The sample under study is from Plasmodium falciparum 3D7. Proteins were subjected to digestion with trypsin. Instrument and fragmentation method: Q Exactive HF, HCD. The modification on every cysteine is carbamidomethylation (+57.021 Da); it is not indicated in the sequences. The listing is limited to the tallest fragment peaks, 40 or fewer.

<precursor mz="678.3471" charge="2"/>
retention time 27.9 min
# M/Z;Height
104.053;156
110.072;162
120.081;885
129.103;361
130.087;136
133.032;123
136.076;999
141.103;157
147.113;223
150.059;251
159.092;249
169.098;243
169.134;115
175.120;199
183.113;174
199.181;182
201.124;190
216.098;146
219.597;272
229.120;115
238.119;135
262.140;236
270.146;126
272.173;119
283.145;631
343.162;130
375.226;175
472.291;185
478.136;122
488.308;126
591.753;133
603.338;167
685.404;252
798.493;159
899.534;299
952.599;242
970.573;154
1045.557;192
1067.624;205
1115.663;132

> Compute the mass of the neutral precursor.
A neutral mass of 1354.680 Da follows from (m/z − 1.00728) × 2.

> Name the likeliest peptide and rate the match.
FYTNNIDIIDK (confidence 0.99)

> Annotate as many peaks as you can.
120.081,imm. F
129.103,y1-H2O
130.087,y1-NH3
136.076,imm. Y
147.113,y1
201.124,int ID-CO
216.098,int TN
229.120,int ID
262.140,y2
283.145,a2
343.162,int NID
375.226,y3
488.308,y4
603.338,y5
1045.557,y9

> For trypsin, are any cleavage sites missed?
Missed cleavages: none.

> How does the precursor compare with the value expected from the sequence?
Expected m/z 678.3457; deviation +2.0 ppm.

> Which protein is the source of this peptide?
Tripartite motif protein, putative (PF3D7_1307900, Q8IEN6), residues 824 to 834.